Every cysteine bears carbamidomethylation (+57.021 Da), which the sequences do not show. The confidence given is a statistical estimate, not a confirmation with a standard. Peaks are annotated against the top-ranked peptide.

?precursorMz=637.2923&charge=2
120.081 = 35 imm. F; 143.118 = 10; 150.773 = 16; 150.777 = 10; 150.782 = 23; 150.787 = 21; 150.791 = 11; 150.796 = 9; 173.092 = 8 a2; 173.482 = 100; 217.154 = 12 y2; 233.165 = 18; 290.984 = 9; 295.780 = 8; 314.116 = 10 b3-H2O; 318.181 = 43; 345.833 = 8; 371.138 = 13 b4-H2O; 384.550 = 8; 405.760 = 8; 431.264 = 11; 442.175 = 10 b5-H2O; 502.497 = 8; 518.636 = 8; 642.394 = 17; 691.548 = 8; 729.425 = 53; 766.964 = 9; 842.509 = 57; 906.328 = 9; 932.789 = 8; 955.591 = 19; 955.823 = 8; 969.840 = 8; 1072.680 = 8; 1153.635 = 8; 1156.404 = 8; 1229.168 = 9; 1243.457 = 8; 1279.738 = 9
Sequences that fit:
* EAMGAFDSFTVV (prob. 60%)
Likely co-fragmented peptide: GLFIISPTGVLR/2 at m/z 636.89, with 318.18 b3, 431.26 b4, 642.39 y6, 729.43 y7, 842.51 y8, 955.59 y9

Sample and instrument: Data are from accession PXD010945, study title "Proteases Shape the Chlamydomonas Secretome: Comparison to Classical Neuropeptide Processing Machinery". The sample was obtained from Chlamydomonas reinhardtii. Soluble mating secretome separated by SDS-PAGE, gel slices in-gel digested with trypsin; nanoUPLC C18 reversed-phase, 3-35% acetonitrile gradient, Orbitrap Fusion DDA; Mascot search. Proteins were proteolysed with trypsin. Precursors were fragmented using HCD; instrument: Orbitrap Fusion.